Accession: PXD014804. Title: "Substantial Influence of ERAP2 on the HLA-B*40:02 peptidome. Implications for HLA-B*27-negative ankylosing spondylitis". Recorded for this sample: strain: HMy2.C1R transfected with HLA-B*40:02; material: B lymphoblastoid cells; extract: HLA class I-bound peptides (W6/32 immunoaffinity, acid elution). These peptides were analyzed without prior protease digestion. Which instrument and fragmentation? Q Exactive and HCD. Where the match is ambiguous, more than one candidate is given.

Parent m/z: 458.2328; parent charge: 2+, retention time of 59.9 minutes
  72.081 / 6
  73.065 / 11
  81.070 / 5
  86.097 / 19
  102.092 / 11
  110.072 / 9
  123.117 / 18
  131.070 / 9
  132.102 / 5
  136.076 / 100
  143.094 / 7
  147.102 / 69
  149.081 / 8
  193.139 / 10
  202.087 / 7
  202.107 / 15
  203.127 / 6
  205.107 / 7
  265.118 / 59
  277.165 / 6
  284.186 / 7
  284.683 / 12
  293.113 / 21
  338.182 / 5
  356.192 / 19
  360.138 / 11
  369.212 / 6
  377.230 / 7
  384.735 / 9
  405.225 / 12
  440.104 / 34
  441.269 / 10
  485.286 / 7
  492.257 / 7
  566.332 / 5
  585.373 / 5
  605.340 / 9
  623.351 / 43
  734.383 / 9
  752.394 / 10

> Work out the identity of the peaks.
immonium L/I at 86.097, immonium H at 110.072, y_1 at 132.102, immonium Y at 136.076, a_2 at 265.118, b_2 at 293.113, y_3-H2O at 338.182, y_3 at 356.192, int. GPLH at 405.225, y_5 at 566.332, y_6-H2O at 605.340, y_6 at 623.351, y_7-H2O at 734.383, y_7 at 752.394

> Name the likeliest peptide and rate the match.
YEGPLHSL
Match confidence: 99%

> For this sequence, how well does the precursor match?
We calculate m/z 458.2322, so the error is +1.4 ppm.

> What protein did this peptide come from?
Transcription factor 4 (TCF4, P15884), residues 375 to 382.

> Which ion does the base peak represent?
Assignment for m/z 136.076: immonium Y, i.e. the immonium ion of tyrosine.